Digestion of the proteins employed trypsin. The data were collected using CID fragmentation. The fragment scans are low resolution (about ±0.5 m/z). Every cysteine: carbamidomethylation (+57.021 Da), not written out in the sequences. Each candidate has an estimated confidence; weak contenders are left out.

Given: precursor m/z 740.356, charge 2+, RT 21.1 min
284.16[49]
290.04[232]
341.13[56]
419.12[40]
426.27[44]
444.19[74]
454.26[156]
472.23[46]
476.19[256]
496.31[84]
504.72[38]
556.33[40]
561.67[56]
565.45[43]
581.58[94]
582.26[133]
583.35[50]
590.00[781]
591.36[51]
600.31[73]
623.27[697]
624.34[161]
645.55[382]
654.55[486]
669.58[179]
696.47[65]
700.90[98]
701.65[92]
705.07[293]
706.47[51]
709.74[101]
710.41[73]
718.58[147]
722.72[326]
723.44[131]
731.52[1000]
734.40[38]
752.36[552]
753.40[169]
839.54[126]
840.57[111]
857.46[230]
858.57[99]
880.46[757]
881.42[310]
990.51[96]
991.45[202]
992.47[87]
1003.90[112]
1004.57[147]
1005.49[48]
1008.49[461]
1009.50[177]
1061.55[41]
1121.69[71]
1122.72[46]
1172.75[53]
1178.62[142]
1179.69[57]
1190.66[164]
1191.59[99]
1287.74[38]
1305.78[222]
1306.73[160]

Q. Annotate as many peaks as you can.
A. 731.52 = precursor-H2O^2, 590.00 = y_10^2, 880.46 = y_7, 623.27 = y_5, 752.36 = y_6, 654.55 = y_11^2, 1008.49 = y_8, 645.55 = y_11-H2O^2, 881.42 = y_7 13C, 705.07 = y_12^2, 476.19 = y_4, 290.04 = y_2, 857.46 = b_8, 991.45 = y_8-NH3, 1009.50 = y_8 13C, 753.40 = y_6 13C, 1190.66 = b_11, 624.34 = y_5 13C, 454.26 = b_5-H2O, 1004.57 = b_9, 1178.62 = y_10, 582.26 = b_6-H2O, 839.54 = b_8-H2O, 1191.59 = b_11 13C, 858.57 = b_8 13C, 990.51 = y_8-H2O, 992.47 = y_8-NH3 13C, 444.19 = a_5, 600.31 = b_6, 710.41 = b_7-H2O, 1121.69 = y_9, 1179.69 = y_10 13C, 341.13 = b_4-H2O, 284.16 = b_3-H2O, 1005.49 = b_9 13C, 472.23 = b_5, 1122.72 = y_9 13C, 1061.55 = b_10, 419.12 = y_3, 734.40 = y_6-H2O, 504.72 = y_8^2, 1287.74 = b_12-H2O

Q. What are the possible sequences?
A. ATEGLQKEFGEDR - almost certain

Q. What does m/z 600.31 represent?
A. At m/z 600.31 the ion is b_6, which denotes the first 6 residues (ATEGLQ), charge 1+.